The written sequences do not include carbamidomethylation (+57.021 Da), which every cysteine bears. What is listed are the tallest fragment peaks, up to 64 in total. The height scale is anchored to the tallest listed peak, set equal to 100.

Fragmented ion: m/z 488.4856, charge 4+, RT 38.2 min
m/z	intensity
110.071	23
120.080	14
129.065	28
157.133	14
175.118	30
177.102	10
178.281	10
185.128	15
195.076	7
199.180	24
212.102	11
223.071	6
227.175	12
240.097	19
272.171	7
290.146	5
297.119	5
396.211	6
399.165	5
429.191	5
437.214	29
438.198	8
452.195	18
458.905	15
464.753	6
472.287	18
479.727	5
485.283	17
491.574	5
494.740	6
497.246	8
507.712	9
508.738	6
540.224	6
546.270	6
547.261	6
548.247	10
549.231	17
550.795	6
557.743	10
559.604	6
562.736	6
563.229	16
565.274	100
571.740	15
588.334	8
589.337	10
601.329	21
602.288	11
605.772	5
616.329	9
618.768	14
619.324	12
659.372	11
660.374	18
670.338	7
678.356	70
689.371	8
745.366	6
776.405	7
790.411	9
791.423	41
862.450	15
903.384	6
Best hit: EQGFDHHATHILQFDR, 0.99
Elemental formula: C86H123N27O26; Error: +0.0 ppm; Bond coverage: 11 of 15; Organism: Homo sapiens; Neutral mass: 1949.913 Da; Order not fixed by the main ion series: E1-G3, A8-T9, H10-I11
Fragment assignments:
565.274 → y_4
678.356 → y_5
175.118 → y_1
437.214 → y_3
199.180 → internal IL-CO
110.071 → immonium H
240.097 → b_2-H2O
571.740 → b_10-H2O++
458.905 → y_11+++
120.080 → immonium F
227.175 → internal IL
619.324 → y_10++
548.247 → y_4-NH3
497.246 → y_12+++
745.366 → y_12++
547.261 → y_4-H2O
464.753 → y_7++
546.270 → y_13+++
550.795 → y_9++
290.146 → y_2
297.119 → b_3-H2O

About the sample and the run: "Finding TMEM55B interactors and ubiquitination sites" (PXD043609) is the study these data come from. Derived from Homo sapiens. Conditions of this sample: strain: U2OS; material: cells; genotype: overexpression of TMEM55B-GFP; extract: GFP immunoprecipitation, gel bands. Protein cleavage by trypsin. Fragmentation was carried out by HCD, with Orbitrap Fusion Lumos as the instrument.